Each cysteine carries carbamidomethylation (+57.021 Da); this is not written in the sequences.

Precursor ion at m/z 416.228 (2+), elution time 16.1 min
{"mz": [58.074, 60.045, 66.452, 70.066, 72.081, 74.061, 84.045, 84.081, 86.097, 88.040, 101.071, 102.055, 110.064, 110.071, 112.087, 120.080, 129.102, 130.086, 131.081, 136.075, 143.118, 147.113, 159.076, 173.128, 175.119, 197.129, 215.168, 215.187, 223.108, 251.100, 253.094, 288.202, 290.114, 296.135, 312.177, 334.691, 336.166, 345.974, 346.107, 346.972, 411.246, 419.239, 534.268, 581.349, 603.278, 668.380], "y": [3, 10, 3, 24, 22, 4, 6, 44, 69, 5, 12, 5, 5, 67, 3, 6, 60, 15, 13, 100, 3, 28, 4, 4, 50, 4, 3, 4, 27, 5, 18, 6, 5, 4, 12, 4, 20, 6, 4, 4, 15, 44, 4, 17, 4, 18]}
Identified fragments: {"60.045": "S immonium", "72.081": "V immonium", "86.097": "L/I immonium", "110.071": "H immonium", "112.087": "R-NH3 immonium", "136.075": "Y immonium", "175.119": "y1", "223.108": "a2", "251.100": "b2", "290.114": "b3-H2O", "312.177": "y2", "334.691": "y6++", "411.246": "y3", "581.349": "y5", "668.380": "y6"}
Assignment: YSGLVHR (prob. 0.99)
PTMs: none
Chemical formula: C37H58N12O10
Order taken from the database: G3-L4

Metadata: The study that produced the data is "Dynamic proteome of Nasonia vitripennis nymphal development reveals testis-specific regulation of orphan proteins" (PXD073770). Taxonomy: Nasonia vitripennis. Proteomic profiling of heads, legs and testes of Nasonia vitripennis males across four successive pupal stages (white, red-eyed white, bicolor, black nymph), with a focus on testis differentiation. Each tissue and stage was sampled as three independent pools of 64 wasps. Protein cleavage by trypsin. The instrument used was Q Exactive HF.